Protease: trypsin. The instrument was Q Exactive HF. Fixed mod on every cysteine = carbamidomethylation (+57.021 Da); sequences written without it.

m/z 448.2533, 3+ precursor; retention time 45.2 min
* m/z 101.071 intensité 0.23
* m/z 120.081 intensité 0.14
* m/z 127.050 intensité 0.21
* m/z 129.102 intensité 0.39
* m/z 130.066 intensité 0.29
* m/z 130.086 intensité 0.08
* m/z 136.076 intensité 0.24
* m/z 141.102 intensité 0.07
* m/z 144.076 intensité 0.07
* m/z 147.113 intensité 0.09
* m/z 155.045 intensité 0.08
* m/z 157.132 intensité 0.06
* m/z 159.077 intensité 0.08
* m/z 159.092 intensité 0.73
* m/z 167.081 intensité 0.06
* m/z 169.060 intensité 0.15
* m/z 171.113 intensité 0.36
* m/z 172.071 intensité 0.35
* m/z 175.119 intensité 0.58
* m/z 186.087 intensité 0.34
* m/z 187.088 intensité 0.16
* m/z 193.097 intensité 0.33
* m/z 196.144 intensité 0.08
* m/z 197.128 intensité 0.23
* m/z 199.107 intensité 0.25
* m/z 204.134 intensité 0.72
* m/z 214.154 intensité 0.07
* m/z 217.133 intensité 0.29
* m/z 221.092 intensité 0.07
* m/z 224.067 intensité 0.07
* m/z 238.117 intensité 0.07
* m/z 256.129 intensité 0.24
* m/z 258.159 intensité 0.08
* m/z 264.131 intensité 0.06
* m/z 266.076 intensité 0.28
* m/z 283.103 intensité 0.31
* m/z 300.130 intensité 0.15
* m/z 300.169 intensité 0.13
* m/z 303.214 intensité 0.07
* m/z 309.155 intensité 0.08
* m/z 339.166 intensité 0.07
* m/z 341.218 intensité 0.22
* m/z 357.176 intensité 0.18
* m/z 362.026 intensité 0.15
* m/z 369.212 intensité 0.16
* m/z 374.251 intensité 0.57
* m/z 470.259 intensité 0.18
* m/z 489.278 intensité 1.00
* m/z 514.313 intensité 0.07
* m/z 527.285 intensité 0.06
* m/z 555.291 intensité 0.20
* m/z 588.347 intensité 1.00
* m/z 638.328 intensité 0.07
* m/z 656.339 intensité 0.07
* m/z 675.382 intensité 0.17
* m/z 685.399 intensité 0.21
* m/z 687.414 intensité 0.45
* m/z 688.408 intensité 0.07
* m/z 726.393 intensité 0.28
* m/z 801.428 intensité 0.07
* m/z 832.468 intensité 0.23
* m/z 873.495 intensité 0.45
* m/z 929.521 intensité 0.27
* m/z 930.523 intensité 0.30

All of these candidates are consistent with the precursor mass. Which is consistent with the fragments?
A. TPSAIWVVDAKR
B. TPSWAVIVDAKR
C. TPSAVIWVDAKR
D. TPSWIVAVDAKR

Answer: A, TPSAIWVVDAKR.

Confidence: 0.99
Matched peaks: internal SA = 159.077, immonium W = 159.092, a2 = 171.113, y1 = 175.119, b2 = 199.107, internal PSA-H2O = 238.117, internal PSA = 256.129, internal IW = 300.169, y2 = 303.214, b4-H2O = 339.166, b4 = 357.176, internal PSAI = 369.212, y3 = 374.251, b5 = 470.259, y4 = 489.278, internal PSAIW = 555.291, y5 = 588.347, b6-H2O = 638.328, b6 = 656.339, y6 = 687.414, y7 = 873.495